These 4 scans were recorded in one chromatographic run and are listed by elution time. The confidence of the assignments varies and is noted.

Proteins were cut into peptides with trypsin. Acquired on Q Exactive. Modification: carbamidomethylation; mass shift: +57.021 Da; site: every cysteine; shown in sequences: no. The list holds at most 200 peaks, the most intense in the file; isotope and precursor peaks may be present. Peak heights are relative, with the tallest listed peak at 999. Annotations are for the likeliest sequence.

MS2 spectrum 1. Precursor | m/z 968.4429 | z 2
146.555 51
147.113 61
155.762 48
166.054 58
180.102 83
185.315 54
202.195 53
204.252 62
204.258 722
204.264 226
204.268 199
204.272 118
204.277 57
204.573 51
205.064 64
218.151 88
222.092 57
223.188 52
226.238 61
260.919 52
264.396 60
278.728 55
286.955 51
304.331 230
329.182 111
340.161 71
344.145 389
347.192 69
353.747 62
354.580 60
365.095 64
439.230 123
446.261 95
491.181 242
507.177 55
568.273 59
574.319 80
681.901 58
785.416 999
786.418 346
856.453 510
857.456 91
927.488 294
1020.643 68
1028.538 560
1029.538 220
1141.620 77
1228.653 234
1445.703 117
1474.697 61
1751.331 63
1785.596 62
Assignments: none made
Peptide matches: no confident match

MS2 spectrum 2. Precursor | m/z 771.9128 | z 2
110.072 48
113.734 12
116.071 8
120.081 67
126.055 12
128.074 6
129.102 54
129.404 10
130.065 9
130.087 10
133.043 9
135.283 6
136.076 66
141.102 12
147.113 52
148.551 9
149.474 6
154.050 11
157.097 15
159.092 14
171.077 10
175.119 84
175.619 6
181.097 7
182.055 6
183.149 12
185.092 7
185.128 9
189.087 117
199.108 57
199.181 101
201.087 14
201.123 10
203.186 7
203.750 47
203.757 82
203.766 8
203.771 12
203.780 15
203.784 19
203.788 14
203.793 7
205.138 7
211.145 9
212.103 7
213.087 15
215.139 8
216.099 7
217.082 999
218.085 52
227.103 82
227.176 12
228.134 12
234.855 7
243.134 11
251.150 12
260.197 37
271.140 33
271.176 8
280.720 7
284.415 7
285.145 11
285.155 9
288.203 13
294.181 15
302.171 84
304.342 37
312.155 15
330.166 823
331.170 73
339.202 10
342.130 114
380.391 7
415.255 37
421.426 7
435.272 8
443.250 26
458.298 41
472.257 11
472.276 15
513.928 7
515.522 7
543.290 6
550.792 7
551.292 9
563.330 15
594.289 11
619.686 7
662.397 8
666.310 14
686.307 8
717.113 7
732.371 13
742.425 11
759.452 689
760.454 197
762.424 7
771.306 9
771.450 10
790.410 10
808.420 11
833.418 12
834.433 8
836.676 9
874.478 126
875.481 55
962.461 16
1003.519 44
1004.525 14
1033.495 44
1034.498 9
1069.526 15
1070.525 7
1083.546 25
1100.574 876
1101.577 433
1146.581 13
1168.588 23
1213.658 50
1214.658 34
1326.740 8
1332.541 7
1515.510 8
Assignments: none made
Peptide matches: not identified

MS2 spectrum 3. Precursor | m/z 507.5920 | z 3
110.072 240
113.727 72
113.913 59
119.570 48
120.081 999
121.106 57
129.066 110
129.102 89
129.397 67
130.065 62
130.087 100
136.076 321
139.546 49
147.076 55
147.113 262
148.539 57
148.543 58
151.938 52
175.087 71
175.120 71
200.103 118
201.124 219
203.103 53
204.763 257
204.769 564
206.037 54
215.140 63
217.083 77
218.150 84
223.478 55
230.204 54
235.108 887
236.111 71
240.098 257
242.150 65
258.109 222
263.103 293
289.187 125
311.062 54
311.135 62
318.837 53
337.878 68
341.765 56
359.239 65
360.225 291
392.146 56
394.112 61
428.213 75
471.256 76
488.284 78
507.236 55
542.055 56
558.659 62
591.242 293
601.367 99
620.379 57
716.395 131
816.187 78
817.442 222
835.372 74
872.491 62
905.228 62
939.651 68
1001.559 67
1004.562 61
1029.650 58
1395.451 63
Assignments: none made
Peptide matches: none found

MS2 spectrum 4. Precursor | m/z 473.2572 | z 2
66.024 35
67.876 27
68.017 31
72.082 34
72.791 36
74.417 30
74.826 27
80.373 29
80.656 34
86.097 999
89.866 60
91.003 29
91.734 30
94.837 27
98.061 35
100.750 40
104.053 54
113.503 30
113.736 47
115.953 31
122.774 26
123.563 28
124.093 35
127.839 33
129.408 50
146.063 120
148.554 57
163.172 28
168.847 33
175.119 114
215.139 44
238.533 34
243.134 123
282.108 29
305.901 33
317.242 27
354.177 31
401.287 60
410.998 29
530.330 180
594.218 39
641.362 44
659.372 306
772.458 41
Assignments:
  86.097 imm L/I
  104.053 imm M
  146.063 a1
  175.119 y1
  215.139 int LE-CO
  243.134 int LE
  401.287 y3
  530.330 y4
  641.362 y5-H2O
  659.372 y5
  772.458 y6
Peptide matches: {"(+42.01)-MLEELLR": "20%", "(+42.01)-MLEELIR": "20%", "(+42.01)-MIEEILR": "20%", "(+42.01)-MIEELLR": "20%"}
These differ only by I and L, which have the same mass.